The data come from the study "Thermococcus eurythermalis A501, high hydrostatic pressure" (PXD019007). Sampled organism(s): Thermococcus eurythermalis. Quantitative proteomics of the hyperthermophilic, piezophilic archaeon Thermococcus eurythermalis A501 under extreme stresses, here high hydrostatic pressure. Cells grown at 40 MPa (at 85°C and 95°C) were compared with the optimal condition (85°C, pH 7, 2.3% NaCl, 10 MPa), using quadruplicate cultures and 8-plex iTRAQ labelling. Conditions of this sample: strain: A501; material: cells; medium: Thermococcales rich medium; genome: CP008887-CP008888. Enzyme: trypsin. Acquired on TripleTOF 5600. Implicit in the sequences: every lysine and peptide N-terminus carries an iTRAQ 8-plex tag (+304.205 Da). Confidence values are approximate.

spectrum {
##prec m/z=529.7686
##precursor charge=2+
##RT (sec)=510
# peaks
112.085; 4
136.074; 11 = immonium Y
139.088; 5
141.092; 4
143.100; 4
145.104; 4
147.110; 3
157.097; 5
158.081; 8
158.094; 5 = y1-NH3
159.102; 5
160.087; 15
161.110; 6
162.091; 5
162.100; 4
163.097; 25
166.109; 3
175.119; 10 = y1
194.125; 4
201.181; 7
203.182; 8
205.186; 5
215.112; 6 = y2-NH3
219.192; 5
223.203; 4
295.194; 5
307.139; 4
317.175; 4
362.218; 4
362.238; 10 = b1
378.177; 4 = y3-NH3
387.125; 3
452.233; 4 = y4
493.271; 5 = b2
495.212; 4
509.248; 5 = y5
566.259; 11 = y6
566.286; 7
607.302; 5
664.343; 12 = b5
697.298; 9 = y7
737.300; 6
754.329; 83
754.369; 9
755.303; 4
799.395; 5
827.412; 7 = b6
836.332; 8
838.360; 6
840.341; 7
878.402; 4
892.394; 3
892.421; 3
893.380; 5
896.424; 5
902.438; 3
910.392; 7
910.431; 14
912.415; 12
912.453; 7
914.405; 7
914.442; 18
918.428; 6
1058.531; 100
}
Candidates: {"GMGGGYGR": "99%"}
PTMs: only the fixed ones; Chemical formula: C37[13C]7H71N14[15N]O13S; Calculated mass: 1057.5282 Da; Precursor mass error: -5.2 ppm; Intensity explained: 17%; Backbone bonds with an ion: 7 of 7; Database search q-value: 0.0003; Protein match: Dinitrogenase iron-molybdenum cofactor (TEU_10225, A0A097QW29); Protein positions: 151-158; Taxon: Thermococcus eurythermalis; Precursor neutral mass: 1057.523 Da